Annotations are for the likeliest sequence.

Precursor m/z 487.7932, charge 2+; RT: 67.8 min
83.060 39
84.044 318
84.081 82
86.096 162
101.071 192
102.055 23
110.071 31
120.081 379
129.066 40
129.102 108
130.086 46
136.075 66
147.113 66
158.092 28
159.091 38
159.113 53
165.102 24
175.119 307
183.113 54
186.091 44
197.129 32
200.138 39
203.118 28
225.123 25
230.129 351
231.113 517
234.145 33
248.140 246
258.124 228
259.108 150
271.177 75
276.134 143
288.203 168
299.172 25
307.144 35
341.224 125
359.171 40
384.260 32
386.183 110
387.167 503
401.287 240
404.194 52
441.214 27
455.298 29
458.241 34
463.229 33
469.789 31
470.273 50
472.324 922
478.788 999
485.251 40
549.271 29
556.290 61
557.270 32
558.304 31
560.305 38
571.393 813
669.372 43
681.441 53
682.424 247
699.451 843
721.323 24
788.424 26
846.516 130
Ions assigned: 175.119 -> y1; 288.203 -> y2; 401.287 -> y3; 472.324 -> y4; 571.393 -> y5; 699.451 -> y6; 846.516 -> y7; 276.134 -> b2; 404.194 -> b3; 158.092 -> y1-NH3; 271.177 -> y2-NH3; 384.260 -> y3-NH3; 455.298 -> y4-NH3; 682.424 -> y6-NH3; 258.124 -> b2-H2O; 259.108 -> b2-NH3; 386.183 -> b3-H2O; 387.167 -> b3-NH3; 485.251 -> b4-H2O; 556.290 -> b5-H2O; 557.270 -> b5-NH3; 669.372 -> b6-H2O; 101.071 -> a1; 248.140 -> a2; 478.788 -> precursor-H2O^2; 299.172 -> internal QVA; 84.044 -> imm. Q-NH3; 86.096 -> imm. L/I; 120.081 -> imm. F
Rank 1: QFQVALLR - firm
Molecular formula: C45H75N13O11; Backbone bonds with an ion: 7 of 7; Source protein: argininosuccinate lyase (KIW84_051596, A0A9D5AG87); Location: 208-215; Measured neutral mass: 973.572 Da; Stretches of unproven order: none

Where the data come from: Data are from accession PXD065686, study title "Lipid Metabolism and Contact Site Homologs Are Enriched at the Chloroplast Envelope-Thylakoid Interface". The specimen is from Lathyrus oleraceus. Recorded for this sample: material: chloroplast membrane fraction; extract: sucrose gradient membrane fraction, in-gel tryptic digest. The protease here was trypsin. The instrument used was Orbitrap Eclipse.